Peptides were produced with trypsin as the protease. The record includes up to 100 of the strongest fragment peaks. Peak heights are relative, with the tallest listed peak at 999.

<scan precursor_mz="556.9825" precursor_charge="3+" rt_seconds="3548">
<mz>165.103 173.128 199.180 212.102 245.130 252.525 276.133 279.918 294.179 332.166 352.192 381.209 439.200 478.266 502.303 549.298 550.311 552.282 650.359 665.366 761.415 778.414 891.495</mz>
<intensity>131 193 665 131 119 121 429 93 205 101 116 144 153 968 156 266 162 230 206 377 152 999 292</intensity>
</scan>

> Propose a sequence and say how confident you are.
{"LIFQYLLGATAPSFK": 0.99}

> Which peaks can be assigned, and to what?
199.180: a2; 276.133: internal FQ; 294.179: y2; 352.192: y7-H2O++; 381.209: y3; 439.200: internal FQY; 478.266: y4; 502.303: b4; 549.298: y5; 552.282: internal IFQY; 650.359: y6; 665.366: b5; 761.415: b6-NH3; 778.414: y8; 891.495: y9

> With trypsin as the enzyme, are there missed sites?
Missed cleavages: none.